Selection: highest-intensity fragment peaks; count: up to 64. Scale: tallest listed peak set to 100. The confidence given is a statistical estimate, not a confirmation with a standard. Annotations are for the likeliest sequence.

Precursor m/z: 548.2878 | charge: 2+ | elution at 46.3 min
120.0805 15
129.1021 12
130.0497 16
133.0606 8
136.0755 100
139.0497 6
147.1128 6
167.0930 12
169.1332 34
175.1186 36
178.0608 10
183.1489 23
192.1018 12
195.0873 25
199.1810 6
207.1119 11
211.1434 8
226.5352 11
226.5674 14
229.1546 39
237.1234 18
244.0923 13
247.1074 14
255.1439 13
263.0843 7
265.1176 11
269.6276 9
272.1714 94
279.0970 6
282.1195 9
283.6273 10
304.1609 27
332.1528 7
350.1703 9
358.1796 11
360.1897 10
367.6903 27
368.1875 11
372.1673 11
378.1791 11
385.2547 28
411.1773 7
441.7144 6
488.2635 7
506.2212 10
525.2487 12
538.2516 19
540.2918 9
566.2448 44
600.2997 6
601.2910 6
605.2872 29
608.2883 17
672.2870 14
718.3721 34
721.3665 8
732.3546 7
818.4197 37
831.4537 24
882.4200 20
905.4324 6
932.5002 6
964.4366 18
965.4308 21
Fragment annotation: 175.1186 = y1 | 304.1609 = y2 | 506.2212 = y4 | 605.2872 = y5 | 718.3721 = y6 | 831.4537 = y7 | 932.5002 = y8 | 265.1176 = b2 | 247.1074 = b2-H2O | 360.1897 = b3-H2O | 237.1234 = a2 | 136.0755 = immonium Y
Peptide matches:
1) YTIIVSDER, 0.99
Calculated monoisotopic mass: 1094.5608 Da | Share of listed intensity explained: 28% | Bonds covered: 7 of 8 | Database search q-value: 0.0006 | Source protein: ABC transporter permease (CBS1_08480, A0AAE5XBM2) | Observed mass: 1094.561 Da
Another precursor seems to contribute: GHSFHPVPIM[+15.9949]FC[+57.0215]AK (3+, m/z 548.60): 147.1128 = y1 | 195.0873 = b2 | 282.1195 = b3 | 378.1791 = y3 | 525.2487 = y4 | 566.2448 = b5 | 672.2870 = y5 | 882.4200 = y7

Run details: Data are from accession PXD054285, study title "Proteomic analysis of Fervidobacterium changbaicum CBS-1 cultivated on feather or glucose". The sample was sourced from Fervidobacterium changbaicum. Comparative shotgun proteomics of the thermophilic bacterium Fervidobacterium changbaicum CBS-1 grown anaerobically on chicken feather or glucose as sole carbon source. Cellular proteome and exoproteome were analysed to find enzymes involved in feather keratin degradation. Sample conditions: strain: CBS-1; genome: CP026721. Peptides were generated by digestion with trypsin. Measurements were performed with Orbitrap Exploris 480 as the instrument.